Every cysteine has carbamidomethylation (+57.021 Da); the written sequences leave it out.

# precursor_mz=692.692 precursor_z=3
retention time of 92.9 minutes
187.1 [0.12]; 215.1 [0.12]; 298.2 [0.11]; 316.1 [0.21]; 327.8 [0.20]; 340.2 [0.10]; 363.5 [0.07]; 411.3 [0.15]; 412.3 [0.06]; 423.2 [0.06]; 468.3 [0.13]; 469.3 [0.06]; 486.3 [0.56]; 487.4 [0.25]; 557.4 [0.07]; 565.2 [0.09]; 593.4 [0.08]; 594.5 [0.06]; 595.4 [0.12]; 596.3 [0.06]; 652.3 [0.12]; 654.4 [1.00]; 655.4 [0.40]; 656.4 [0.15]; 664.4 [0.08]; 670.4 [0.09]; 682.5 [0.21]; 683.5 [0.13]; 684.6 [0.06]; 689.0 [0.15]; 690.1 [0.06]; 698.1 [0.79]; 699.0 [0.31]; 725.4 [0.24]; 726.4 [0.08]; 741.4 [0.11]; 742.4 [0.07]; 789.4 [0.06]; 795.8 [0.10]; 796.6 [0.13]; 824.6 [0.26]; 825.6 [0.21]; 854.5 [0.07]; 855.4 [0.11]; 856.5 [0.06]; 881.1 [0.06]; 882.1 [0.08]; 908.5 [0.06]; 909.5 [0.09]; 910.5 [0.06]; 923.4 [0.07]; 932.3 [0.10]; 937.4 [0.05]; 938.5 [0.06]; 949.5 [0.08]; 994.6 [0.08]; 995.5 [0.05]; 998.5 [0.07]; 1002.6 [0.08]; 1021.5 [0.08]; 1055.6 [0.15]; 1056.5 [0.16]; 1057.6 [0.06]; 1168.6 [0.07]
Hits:
1. DVTLGPVPEIGGSEAPAPQNK (0.99)
Modifications: none | Theoretical neutral mass: 2075.0535 Da | Bond coverage: 11 of 20 | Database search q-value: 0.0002 | From protein: Probable rRNA-processing protein EBP2 (EBNA1BP2, Q99848) | Residues: 71-91
Annotation: 557.4: y5; 654.4: y6; 327.8: y6 2+; 725.4: y7; 363.5: y7 2+; 854.5: y8; 998.5: y10; 1055.6: y11; 1168.6: y12; 698.1: y14 2+; 824.6: y17 2+; 881.1: y18 2+; 215.1: b2; 316.1: b3; 682.5: b7; 908.5: b9; 1021.5: b10; 689.0: y14-H2O 2+; 298.2: b3-H2O; 411.3: b4-H2O; 664.4: b7-H2O; 187.1: a2; 468.3: b5-H2O or y4-H2O; 486.3: y4 or b5; 795.8: y16 2+ or b17 2+; 655.4: y6 isotope; 726.4: y7 isotope

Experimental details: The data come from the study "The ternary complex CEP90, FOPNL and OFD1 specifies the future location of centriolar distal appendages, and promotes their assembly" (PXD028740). The sample was prepared from Homo sapiens. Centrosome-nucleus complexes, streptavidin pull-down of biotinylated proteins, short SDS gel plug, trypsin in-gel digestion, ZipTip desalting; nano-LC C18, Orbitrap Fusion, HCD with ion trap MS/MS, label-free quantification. The proteins had been digested by trypsin. Peptides were fragmented with CID and the spectra were recorded on Orbitrap Fusion. Expect fragment mass errors of up to 0.5 m/z.